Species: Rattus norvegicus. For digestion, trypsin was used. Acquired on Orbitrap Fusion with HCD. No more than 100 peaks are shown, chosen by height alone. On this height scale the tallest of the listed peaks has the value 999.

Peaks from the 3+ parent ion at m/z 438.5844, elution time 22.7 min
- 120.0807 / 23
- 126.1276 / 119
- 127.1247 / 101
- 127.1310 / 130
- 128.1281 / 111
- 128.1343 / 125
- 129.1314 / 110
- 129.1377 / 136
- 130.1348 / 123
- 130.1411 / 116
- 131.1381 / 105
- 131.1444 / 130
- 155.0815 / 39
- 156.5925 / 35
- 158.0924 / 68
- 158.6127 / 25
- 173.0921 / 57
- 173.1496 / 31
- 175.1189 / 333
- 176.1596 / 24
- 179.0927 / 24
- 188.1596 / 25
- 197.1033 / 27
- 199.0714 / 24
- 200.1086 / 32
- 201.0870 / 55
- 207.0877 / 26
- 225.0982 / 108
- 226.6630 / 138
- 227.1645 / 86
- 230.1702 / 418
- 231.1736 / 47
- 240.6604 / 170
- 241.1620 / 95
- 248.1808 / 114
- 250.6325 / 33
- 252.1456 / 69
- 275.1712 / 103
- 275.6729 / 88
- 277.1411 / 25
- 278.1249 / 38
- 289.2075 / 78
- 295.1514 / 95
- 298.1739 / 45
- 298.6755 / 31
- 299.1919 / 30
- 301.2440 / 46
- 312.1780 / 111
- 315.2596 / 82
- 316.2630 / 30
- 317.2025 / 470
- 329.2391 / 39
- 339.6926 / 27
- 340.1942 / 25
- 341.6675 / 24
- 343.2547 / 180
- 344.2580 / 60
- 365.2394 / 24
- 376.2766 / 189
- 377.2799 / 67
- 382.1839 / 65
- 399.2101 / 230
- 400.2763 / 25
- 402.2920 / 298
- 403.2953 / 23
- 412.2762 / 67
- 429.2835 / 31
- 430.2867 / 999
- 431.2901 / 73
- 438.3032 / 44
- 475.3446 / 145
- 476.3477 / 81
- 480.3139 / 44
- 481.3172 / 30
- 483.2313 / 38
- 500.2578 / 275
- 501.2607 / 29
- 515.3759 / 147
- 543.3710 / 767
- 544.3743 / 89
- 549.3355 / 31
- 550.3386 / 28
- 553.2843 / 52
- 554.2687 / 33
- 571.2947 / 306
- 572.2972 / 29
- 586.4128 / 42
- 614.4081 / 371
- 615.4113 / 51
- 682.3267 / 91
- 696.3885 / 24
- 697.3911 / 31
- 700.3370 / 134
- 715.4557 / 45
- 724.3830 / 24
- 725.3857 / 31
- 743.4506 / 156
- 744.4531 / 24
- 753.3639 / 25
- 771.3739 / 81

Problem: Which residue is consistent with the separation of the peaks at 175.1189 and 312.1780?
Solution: Taking the difference yields 137.0591, in agreement with histidine (H), residue mass 137.0589.

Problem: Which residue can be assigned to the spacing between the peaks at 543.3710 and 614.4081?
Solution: Taking the difference yields 71.0371, in agreement with alanine (A), residue mass 71.0371.

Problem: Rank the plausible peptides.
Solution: [TMT6plex]-SLLAEATSHR
Confidence: 99%

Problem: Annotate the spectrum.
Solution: 126.1276 -> reporter ion, 127.1247 -> reporter ion, 127.1310 -> reporter ion, 128.1281 -> reporter ion, 128.1343 -> reporter ion, 129.1314 -> reporter ion, 129.1377 -> reporter ion, 130.1348 -> reporter ion, 130.1411 -> reporter ion, 131.1381 -> reporter ion, 131.1444 -> reporter ion, 155.0815 -> internal-AT-H2O, 156.5925 -> y2++, 158.0924 -> y1-NH3+, 173.0921 -> internal-AT, 175.1189 -> y1+, 197.1033 -> internal-SH-CO, 200.1086 -> y3++, 201.0870 -> internal-AE, 207.0877 -> internal-SH-H2O, 225.0982 -> internal-SH, 230.1702 -> tag ion, 231.1736 -> tag ion isotope, 250.6325 -> y4++, 289.2075 -> a1+, 295.1514 -> y2-NH3+, 312.1780 -> y2+, 317.2025 -> b1+, 341.6675 -> y6-H2O++, 382.1839 -> y3-NH3+, 399.2101 -> y3+, 402.2920 -> a2+, 403.2953 -> a2+ isotope, 412.2762 -> b2-H2O+, 430.2867 -> b2+, 431.2901 -> b2+ isotope, 483.2313 -> y4-NH3+, 500.2578 -> y4+, 501.2607 -> y4+ isotope, 515.3759 -> a3+, 543.3710 -> b3+, 544.3743 -> b3+ isotope, 553.2843 -> y5-H2O+, 554.2687 -> y5-NH3+, 571.2947 -> y5+, 572.2972 -> y5+ isotope, 586.4128 -> a4+, 614.4081 -> b4+, 615.4113 -> b4+ isotope, 682.3267 -> y6-H2O+, 700.3370 -> y6+, 715.4557 -> a5+, 743.4506 -> b5+, 744.4531 -> b5+ isotope, 753.3639 -> y7-H2O+, 771.3739 -> y7+

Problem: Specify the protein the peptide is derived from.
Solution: Spectrin repeat containing nuclear envelope protein 1 (Syne1, A0ABK0LEP2), residues 5350 to 5359; the same sequence is also encoded elsewhere (other genes: 1).

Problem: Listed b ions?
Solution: b1, b2, b3, b4 and b5.

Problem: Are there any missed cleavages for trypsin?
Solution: There are none.

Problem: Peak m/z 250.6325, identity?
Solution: The peak at m/z 250.6325 is y4++: the last 4 residues (TSHR), charge 2+.